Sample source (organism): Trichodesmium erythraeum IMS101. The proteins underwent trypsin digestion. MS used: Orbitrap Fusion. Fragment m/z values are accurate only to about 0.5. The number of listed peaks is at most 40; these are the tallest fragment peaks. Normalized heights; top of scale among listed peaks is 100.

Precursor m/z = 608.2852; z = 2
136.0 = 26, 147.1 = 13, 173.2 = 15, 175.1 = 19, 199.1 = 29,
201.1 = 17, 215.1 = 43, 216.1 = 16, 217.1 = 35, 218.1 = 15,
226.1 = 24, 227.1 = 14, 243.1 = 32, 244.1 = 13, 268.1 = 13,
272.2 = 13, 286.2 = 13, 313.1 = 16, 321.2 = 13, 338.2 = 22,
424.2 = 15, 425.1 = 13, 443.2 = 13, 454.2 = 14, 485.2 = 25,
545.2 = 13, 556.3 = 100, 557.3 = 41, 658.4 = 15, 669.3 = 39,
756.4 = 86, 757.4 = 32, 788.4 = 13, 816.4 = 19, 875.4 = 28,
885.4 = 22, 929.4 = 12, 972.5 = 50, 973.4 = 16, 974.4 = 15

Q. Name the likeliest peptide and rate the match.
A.
1. ENSESIAFYR (confidence 0.99)

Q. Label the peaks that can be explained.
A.
ion	m/z
Imm-Y	136.0
y1	175.1
b2-H2O	226.1
b2	244.1
b3-H2O	313.1
y2-NH3	321.2
y2	338.2
b4-NH3 or y7++	443.2
y3	485.2
y4	556.3
y4 isotope	557.3
y5	669.3
y6	756.4
y6 isotope	757.4
y7	885.4
y8	972.5
y8 isotope	973.4

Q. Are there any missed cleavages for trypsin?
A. Missed sites: 0.

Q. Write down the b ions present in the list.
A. b2.

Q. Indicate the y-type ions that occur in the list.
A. y1, y2, y3, y4, y5, y6, y7 and y8.